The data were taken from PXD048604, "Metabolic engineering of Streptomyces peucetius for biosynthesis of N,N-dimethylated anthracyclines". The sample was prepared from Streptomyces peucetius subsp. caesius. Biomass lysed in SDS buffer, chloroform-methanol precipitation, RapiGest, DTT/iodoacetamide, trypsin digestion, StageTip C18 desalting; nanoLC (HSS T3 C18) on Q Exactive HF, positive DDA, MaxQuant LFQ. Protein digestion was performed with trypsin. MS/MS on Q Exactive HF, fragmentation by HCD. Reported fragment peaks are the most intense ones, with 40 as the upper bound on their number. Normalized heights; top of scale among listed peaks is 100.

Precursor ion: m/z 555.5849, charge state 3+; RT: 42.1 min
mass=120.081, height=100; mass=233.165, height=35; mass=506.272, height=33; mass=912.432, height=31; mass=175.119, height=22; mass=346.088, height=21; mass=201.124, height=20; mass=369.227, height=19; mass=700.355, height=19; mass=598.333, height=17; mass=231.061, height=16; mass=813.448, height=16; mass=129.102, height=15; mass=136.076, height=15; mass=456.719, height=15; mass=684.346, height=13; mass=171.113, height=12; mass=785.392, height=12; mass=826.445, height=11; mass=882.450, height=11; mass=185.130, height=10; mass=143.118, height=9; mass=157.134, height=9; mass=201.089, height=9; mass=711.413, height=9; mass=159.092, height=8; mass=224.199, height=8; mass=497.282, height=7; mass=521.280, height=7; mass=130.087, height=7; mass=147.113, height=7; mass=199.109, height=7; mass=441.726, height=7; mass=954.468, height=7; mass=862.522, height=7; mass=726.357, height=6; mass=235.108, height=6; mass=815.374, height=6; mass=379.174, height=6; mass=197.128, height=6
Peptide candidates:
#1 FLDDDFPDGHPYAR	0.90
Mods: none | Chemical formula: C76H101N19O24 | Mass error: +3.7 ppm | Share of listed intensity explained: 53% | Bond coverage: 5 of 13 | Protein: LLM class flavin-dependent oxidoreductase (OGH68_12825, A0ABY6I935) | Taxon: Streptomyces peucetius
Peak annotations:
mass=120.081, height=100 immonium F; mass=233.165, height=35 a2; mass=506.272, height=33 y4; mass=912.432, height=31 y8; mass=175.119, height=22 y1; mass=346.088, height=21 int DDD; mass=201.124, height=20 ?; mass=369.227, height=19 ?; mass=700.355, height=19 y6; mass=598.333, height=17 ?; mass=231.061, height=16 int DD; mass=813.448, height=16 ?; mass=129.102, height=15 ?; mass=136.076, height=15 immonium Y; mass=456.719, height=15 y8 2+; mass=684.346, height=13 ?; mass=171.113, height=12 ?; mass=785.392, height=12 ?; mass=826.445, height=11 ?; mass=882.450, height=11 ?; mass=185.130, height=10 ?; mass=143.118, height=9 ?; mass=157.134, height=9 ?; mass=201.089, height=9 ?; mass=711.413, height=9 ?; mass=159.092, height=8 ?; mass=224.199, height=8 ?; mass=497.282, height=7 ?; mass=521.280, height=7 ?; mass=130.087, height=7 ?; mass=147.113, height=7 ?; mass=199.109, height=7 ?; mass=441.726, height=7 ?; mass=954.468, height=7 ?; mass=862.522, height=7 ?; mass=726.357, height=6 ?; mass=235.108, height=6 int YA; mass=815.374, height=6 y7; mass=379.174, height=6 ?; mass=197.128, height=6 ?